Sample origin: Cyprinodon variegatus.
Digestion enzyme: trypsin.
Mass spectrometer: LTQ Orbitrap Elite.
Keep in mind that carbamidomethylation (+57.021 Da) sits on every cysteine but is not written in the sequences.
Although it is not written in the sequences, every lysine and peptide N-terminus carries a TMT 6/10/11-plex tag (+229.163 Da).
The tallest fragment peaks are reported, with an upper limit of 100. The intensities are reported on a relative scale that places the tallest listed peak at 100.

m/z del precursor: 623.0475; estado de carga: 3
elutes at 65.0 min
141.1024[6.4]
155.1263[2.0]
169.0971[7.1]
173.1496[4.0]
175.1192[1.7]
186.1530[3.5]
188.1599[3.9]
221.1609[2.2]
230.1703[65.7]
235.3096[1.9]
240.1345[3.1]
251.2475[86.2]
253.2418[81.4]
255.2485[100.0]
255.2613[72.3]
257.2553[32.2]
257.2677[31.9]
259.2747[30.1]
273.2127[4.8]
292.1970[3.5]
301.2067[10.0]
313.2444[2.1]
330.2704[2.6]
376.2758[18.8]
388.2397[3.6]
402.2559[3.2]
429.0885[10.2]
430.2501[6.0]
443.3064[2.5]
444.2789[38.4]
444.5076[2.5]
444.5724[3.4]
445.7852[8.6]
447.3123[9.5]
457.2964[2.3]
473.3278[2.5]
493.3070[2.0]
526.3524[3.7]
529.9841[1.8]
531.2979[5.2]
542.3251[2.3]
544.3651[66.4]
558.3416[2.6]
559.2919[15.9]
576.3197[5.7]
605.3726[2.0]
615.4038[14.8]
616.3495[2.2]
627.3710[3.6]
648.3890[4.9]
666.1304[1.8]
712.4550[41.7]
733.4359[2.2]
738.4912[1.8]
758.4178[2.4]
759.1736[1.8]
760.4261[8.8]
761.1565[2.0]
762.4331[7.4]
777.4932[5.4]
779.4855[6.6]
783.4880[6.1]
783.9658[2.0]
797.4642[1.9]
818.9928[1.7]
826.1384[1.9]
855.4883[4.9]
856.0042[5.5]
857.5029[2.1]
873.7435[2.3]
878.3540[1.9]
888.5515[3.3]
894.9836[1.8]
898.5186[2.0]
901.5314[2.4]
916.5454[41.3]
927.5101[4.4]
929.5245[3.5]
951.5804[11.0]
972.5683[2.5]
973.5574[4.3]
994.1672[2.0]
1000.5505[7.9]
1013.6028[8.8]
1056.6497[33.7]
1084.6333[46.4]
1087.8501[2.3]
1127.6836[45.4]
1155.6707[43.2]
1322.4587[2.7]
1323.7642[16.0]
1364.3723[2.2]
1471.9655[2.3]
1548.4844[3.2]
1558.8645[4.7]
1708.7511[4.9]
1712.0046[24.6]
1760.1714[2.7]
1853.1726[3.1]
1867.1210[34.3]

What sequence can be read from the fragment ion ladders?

The precursor, m/z 623.0475 with charge state 3+, has neutral mass 1866.121 Da.

Beginning at water plus a proton (19.018), read the y ions from the C-terminus:
y1 376.2758: +357.2580 = K(+229.16)
y2 447.3123: +71.0365 = A
y3 544.3651: +97.0528 = P
y4 615.4038: +71.0387 = A
y5 712.4550: +97.0512 = P
y6 783.4880: +71.0330 = A
y8 951.5804: +168.0924 = perhaps A + P (order unknown)
From the end of the y ladder to the whole peptide (MH+): 915.55 = a gap that this step does not resolve

b ions read from the N-terminal end; the starting point is a proton (1.007):
b1 301.2067: +300.1994 = A with the terminal +229.16
b2 430.2501: +129.0434 = E
b3 559.2919: +129.0418 = E
b4 916.5454: +357.2535 = K(+229.16)
b5 1013.6028: +97.0574 = P
b6 1084.6333: +71.0305 = A
b7 1155.6707: +71.0374 = A
b9 1323.7642: +168.0935 = perhaps A + P (order unknown)
Taking water and the last b ion from MH+ leaves 525.35 = a gap that this step does not resolve

With a calculated mass of 1866.118 Da, AEEKPAAPAPAK is the matched peptide.

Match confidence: 99%
Explained peaks:
230.1703 → cleaved tag
240.1345 → internal PAA
273.2127 → a1
301.2067 → b1
376.2758 → y1
402.2559 → a2
430.2501 → b2
447.3123 → y2
526.3524 → y3-H2O
531.2979 → a3
544.3651 → y3
559.2919 → b3
615.4038 → y4
616.3495 → internal EEK
712.4550 → y5
783.4880 → y6
783.9658 → y11++
888.5515 → a4
916.5454 → b4
951.5804 → y8
1013.6028 → b5
1056.6497 → a6
1084.6333 → b6
1127.6836 → a7
1155.6707 → b7
1323.7642 → b9
1867.1210 → parent